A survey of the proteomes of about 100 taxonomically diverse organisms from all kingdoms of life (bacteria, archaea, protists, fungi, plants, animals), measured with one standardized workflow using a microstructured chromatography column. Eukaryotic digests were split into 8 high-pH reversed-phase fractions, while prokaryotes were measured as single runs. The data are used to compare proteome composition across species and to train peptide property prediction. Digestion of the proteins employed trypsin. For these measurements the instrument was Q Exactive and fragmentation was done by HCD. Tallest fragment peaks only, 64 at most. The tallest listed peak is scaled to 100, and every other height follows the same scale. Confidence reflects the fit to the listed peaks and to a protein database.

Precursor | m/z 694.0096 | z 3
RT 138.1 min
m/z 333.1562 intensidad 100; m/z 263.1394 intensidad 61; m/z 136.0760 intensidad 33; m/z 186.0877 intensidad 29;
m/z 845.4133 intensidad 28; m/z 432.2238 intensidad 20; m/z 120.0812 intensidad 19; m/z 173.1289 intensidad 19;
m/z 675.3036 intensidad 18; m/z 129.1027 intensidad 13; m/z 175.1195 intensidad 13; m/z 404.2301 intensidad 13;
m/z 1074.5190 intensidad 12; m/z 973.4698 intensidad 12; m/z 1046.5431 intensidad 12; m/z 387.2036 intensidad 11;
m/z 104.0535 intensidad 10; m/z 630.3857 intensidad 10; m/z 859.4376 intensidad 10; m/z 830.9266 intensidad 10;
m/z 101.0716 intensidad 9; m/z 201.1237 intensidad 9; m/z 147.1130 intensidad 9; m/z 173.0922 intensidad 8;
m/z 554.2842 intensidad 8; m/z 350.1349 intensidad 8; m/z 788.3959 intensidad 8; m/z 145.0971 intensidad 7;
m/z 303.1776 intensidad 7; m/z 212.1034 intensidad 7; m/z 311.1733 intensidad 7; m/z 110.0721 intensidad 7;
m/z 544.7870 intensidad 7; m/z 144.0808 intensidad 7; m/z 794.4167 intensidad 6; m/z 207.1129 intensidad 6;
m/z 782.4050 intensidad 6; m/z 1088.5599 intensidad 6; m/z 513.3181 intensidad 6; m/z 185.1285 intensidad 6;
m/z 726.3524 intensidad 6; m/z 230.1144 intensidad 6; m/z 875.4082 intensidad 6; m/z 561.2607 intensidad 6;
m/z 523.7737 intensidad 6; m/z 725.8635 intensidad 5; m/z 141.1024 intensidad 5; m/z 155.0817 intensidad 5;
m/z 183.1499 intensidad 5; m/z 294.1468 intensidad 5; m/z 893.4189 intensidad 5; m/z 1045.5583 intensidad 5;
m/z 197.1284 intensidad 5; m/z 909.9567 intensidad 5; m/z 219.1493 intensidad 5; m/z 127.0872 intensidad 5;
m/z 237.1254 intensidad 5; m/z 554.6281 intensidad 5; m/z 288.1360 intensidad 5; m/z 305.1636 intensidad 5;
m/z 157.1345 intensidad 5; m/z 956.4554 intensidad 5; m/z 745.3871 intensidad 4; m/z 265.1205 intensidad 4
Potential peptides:
- NPVW[Trp->Kynurenin]YQTLTQGLNEEQR: 0.85
Modifications: oxidation to kynurenine on W4
Formula: C90H138N26O31
Monoisotopic mass: 2079.0021 Da
Mass error: +2.3 ppm
Matched intensity: 29%
Bond coverage: 12 of 16
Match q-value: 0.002
From protein: Importin 7 (IPO7, A0A8V0ZGU8)
Protein positions: 973-989
Protein's organism: Gallus gallus
Measured neutral mass: 2079.007 Da
Stretches of unproven order: N1-P2, W4-T7
Marked peaks: 136.0760 Imm-Y; 845.4133 y7; 432.2238 y3; 675.3036 y5; 175.1195 y1; 1074.5190 y9; 973.4698 y8; 387.2036 int PVW[Trp->Kynurenin]; 101.0716 Imm-Q; 788.3959 y6; 303.1776 y2; 212.1034 b2; 311.1733 b3; 875.4082 b7-H2O; 561.2607 y4; 294.1468 b3-NH3; 893.4189 b7; 956.4554 y8-NH3